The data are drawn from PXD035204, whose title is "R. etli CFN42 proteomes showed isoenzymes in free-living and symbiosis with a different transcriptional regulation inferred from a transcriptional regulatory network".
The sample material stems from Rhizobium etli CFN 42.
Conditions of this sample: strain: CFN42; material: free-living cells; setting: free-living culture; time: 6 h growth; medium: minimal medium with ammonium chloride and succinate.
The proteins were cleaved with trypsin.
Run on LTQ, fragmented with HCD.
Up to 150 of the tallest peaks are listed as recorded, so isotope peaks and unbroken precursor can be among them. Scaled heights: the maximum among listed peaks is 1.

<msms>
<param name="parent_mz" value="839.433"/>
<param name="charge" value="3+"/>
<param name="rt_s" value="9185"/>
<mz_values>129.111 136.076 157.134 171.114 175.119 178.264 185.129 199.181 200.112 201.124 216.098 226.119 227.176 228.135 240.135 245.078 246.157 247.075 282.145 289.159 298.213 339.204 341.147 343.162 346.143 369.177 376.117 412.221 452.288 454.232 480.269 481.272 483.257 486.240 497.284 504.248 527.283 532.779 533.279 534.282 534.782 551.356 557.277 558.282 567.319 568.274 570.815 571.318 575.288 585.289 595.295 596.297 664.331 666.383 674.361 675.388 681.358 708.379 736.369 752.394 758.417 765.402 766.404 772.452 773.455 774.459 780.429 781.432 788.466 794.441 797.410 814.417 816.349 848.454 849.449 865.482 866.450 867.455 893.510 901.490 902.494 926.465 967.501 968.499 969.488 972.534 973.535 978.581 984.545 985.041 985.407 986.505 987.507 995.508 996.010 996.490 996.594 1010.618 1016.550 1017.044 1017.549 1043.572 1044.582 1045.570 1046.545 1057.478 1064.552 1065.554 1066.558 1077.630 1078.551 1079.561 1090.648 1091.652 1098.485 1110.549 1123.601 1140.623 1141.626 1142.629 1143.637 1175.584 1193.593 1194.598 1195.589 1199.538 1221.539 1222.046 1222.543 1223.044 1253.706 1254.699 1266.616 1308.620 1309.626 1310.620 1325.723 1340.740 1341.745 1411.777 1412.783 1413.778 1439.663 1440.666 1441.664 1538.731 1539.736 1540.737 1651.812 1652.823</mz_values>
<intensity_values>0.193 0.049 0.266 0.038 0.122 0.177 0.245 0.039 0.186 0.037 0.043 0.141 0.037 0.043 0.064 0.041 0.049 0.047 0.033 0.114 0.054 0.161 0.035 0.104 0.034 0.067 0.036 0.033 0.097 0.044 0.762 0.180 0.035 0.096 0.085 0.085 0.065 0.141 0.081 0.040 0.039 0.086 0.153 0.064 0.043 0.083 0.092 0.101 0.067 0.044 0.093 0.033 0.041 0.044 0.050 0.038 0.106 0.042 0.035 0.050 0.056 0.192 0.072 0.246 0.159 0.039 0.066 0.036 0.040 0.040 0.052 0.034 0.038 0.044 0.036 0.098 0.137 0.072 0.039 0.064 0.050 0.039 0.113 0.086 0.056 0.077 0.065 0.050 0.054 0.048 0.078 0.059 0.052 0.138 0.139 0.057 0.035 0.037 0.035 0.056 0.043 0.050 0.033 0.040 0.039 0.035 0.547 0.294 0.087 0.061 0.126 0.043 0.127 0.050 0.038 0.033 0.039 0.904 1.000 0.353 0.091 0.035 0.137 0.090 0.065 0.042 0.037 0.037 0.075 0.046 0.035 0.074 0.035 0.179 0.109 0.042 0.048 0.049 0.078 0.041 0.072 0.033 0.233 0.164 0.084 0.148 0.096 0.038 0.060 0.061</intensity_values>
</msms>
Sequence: ALINDPQLLVMDEPTTGLDPHAR (0.99)
Calculated monoisotopic mass: 2515.2741 Da; Share of listed intensity explained: 44%; Bond coverage: 18 of 22; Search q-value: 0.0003; Protein's organism: Rhizobium etli; Precursor neutral mass: 2515.277 Da; Residues the ladder does not order: A1-L2, N4-D5, P6-Q7, P20-H21
Matched peaks: 175.119 is y1, 246.157 is y2, 480.269 is y4, 595.295 is y5, 708.379 is y6, 765.402 is y7, 866.450 is y8, 967.501 is y9, 1064.552 is y10, 532.779 is y10²⁺, 1193.593 is y11, 1308.620 is y12, 1439.663 is y13, 1538.731 is y14, 1651.812 is y15, 995.508 is y18²⁺, 185.129 is b2, 298.213 is b3, 527.283 is b5, 752.394 is b7, 865.482 is b8, 1077.630 is b10, 1046.545 is y10-H2O, 1175.584 is y11-H2O, 986.505 is y18-H2O²⁺, 848.454 is b8-NH3, 157.134 is a2, 339.204 is internal PQL, 341.147 is internal DPQ, 343.162 is internal IND, 346.143 is internal VMD, 376.117 is internal MDE, 452.288 is internal PQLL, 454.232 is internal DPQL, 551.356 is internal PQLLV, 585.289 is internal PTTGLD, 481.272 is y4 M+1, 533.279 is y10²⁺ M+1, 596.297 is y5 M+1, 766.404 is y7 M+1, 867.455 is y8 M+1, 968.499 is y9 M+1, 996.010 is y18²⁺ M+1, 1065.554 is y10 M+1, 1066.558 is y10 M+2, 1194.598 is y11 M+1, 1309.626 is y12 M+1, 1310.620 is y12 M+2, 1440.666 is y13 M+1, 1441.664 is y13 M+2, 1539.736 is y14 M+1, 1540.737 is y14 M+2, 1652.823 is y15 M+1